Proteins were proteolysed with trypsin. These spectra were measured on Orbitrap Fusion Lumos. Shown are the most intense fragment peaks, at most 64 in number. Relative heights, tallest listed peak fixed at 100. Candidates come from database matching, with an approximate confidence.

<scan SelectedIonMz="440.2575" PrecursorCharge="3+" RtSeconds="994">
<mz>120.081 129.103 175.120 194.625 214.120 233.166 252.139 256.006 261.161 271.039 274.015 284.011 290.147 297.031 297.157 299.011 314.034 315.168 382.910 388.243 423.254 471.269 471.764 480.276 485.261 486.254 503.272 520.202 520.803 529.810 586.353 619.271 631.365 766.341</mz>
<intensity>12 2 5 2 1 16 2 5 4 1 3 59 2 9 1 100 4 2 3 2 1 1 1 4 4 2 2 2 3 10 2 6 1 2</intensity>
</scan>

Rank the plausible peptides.
FIVNTLKDGRR
P(correct): 0.99

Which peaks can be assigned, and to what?
233.166 a2; 120.081 immonium F; 529.810 y9++; 175.120 y1; 485.261 y4-H2O; 261.161 b2; 480.276 y8++; 520.803 y9-H2O++; 315.168 int. VNT; 586.353 y10++; 503.272 y4; 252.139 y4++; 194.625 y3++; 388.243 y3; 471.764 y8-NH3++; 471.269 y8-H2O++; 423.254 y7++; 297.157 int. VNT-H2O; 631.365 y5

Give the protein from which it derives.
Replication protein A 70 kDa DNA-binding subunit (RPA1, P27694), residues 82 to 92.

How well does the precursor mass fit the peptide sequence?
The computed m/z is 440.2578; the error is therefore -0.8 ppm.

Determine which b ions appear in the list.
b2.